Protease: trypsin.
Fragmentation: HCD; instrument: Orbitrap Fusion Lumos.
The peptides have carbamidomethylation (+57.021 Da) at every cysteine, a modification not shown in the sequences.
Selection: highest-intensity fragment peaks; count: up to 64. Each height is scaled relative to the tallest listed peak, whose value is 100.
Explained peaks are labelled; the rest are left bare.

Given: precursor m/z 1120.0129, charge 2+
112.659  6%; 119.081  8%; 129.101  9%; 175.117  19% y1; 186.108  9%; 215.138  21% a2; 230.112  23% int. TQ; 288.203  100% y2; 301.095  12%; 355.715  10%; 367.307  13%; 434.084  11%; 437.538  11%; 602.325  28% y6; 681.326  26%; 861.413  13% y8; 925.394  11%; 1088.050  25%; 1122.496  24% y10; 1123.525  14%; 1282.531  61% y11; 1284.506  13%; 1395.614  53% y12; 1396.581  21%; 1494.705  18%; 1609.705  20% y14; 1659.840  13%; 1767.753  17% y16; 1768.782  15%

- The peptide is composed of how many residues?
  20 amino acid residues.

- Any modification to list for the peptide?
  No, nothing to report.

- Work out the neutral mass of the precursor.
  Multiplying (m/z − 1.00728) by 2 gives a neutral mass of 2238.011 Da.

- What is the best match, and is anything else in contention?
  1. EITQSADVICCTCVGAADLR (99%)

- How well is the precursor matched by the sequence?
  Taking 1120.0112 as the calculated m/z, the error equals +1.5 ppm.

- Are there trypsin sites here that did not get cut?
  The peptide contains none.